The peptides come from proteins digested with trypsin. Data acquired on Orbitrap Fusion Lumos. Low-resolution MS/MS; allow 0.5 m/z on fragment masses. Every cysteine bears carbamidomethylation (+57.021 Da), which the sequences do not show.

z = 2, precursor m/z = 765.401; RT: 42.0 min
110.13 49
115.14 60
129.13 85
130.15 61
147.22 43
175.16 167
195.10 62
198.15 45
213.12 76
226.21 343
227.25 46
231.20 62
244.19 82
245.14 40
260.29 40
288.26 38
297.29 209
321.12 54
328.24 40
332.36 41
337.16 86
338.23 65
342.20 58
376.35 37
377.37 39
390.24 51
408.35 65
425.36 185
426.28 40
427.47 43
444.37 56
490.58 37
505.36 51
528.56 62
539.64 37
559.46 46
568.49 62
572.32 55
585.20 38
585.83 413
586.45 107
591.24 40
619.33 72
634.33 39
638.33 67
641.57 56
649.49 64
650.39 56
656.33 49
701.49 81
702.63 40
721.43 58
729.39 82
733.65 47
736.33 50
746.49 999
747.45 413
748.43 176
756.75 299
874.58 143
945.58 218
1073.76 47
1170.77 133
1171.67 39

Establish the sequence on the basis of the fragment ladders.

Precursor neutral mass is 1528.787 Da (m/z 765.401, charge state 2+).

Beginning at water plus a proton (19.018), read the y ions from the C-terminus:
y1 175.16: +156.14 = R
y2 338.23: +163.07 = Y
y ion 649.49: +311.26 = an unread stretch
y ion 746.49: +97.00 = P
y ion 874.58: +128.09 = K/Q
y ion 945.58: +71.00 = A
y ion 1073.76: +128.18 = K/Q
y ion 1170.77: +97.01 = P
From the last y ion up to MH+: 359.02 = an unread stretch

b ions read from the N-terminal end; the starting point is a proton (1.007):
b2 231.20: +230.19 = a gap that fits D + D, or E + T, or M + V (order open)
b ion 585.20: +354.00 = an unread stretch
b ion 656.33: +71.13 = A

Given the precursor mass, the b ion at 231.20 and the y ion at 1170.77 break bonds that are 128.83 apart: E

Sequence with mass gaps: (230.19 Da)EP(K/Q)A(K/Q)P(311.26 Da)YR.

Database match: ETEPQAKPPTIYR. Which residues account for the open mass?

230.19 = ET (calculated 230.090)
311.26 = PTI (calculated 311.185)
The whole peptide comes to 1528.789 Da, against 1528.787 measured.

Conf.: very high, 99%
Annotation: 175.16 -> y1; 213.12 -> b2-H2O; 231.20 -> b2; 321.12 -> y2-NH3; 338.23 -> y2; 342.20 -> b3-H2O; 585.20 -> b5; 585.83 -> y10++; 638.33 -> b6-H2O; 649.49 -> y5; 656.33 -> b6; 729.39 -> y6-NH3; 746.49 -> y6; 747.45 -> y6 13C; 756.75 -> parent-H2O++; 874.58 -> y7; 945.58 -> y8; 1073.76 -> y9; 1170.77 -> y10; 1171.67 -> y10 13C